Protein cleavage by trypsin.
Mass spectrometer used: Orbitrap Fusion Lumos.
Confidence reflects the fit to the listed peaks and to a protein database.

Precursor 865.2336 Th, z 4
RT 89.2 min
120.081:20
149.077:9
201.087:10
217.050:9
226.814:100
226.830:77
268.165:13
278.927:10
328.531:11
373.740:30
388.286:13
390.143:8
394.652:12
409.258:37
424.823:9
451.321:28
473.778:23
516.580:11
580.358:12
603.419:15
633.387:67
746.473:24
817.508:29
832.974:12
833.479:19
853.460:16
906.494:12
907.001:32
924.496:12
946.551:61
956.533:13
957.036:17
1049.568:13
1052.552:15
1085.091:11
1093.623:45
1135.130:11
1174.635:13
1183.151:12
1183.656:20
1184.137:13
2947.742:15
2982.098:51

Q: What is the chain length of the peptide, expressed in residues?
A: Length: 23 residues.

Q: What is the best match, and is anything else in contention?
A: [TMTpro]-TNILAEFPVAWVDK[TMTpro]NVQAN[Deamidated]GTEK[TMTpro], high

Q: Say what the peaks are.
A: immonium F (120.08) | int(AE) (201.09) | int(PVA) (268.17) | y1 (451.32) | y2 (580.36) | b3 (633.39) | b4 (746.47) | b5 (817.51) | int(WVDK[TMTpro]) (833.48) | y5 (853.46) | y11++ (907.00) | y6 (924.50) | b6 (946.55) | y12++ (956.53) | y12++ 13C (957.04) | y13++ (1049.57) | y7 (1052.55) | y14++ (1085.09) | b7 (1093.62) | y16-NH3++ (1174.64) | y16++ (1183.15) | y16++ 13C (1183.66)

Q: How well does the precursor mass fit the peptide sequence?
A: The deviation from the calculated m/z of 865.2341 is -0.6 ppm.

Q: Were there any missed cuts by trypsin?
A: n = 1; after K14.

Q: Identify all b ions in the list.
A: b3, b4, b5, b6 and b7.